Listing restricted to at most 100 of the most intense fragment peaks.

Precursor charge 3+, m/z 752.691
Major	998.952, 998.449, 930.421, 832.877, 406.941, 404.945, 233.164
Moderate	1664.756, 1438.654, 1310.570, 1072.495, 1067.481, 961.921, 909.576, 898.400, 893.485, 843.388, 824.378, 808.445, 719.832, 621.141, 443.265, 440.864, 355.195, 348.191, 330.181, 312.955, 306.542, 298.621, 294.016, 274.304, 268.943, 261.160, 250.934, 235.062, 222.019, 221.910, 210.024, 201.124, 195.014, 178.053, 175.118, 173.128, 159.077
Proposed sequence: IFSLMPEKNEHSYC[Carbamidomethyl]TMIR
Confidence: 99%
Modifications: carbamidomethylation on C14
Calculated monoisotopic mass: 2255.0537 Da
Share of listed intensity explained: 60%
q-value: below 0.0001
Protein: Small ribosomal subunit protein mS39 (PTCD3, Q96EY7)
Protein's organism: Homo sapiens
Residues the ladder does not order: I1-F2, P6-E7, N9-E10, Y13-I17
Interpreted peaks:
ion	m/z
internal SL-CO	173.128
y(1)	175.118
internal SL	201.124
a(2)	233.164
b(2)	261.160
b(3)-H2O	330.181
b(3)	348.191
b(4)-H2O	443.265
y(11)++	719.832
y(13)-NH3++	824.378
y(13)++	832.877
y(6)	843.388
y(14)++	898.400
y(7)	930.421
y(16)++	998.449
y(16)++ iso1	998.952
y(8)	1067.481
y(10)	1310.570
y(11)	1438.654
y(13)	1664.756

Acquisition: Species listed for the study: Homo sapiens and Mus musculus. The sample was digested using trypsin. Spectra were acquired on Q Exactive.